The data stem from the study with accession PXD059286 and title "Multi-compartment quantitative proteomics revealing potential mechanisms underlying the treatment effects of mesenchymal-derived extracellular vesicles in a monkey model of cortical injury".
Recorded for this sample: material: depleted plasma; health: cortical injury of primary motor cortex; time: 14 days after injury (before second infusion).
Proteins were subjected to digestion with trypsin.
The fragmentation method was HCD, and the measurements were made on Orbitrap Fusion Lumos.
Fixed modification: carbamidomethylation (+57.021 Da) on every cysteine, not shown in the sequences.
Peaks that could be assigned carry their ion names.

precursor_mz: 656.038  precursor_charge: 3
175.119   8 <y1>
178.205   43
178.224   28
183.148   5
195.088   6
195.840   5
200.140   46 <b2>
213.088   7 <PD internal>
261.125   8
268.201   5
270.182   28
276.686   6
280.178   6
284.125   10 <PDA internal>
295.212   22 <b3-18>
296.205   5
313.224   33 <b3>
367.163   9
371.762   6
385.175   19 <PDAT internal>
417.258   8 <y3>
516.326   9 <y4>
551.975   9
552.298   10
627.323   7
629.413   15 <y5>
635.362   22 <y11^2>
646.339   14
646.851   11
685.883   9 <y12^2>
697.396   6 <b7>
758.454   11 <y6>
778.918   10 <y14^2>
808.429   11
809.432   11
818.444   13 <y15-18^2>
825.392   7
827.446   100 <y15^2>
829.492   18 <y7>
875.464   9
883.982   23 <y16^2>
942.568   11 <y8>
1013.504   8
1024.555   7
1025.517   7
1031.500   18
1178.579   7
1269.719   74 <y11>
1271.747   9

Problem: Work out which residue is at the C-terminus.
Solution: It is arginine (R).

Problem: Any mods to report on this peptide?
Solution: No, none.

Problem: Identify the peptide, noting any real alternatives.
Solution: AKLPDATPTELAELVNKR [0.99]

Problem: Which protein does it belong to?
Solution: Vitamin D-binding protein (GC, F6WR51), residues 444 to 461.

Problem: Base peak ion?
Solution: m/z 827.446 is due to y15^2, that is, the last 15 residues (PDATPTELAELVNKR), charge 2+.

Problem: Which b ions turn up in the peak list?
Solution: b2, b3 and b7.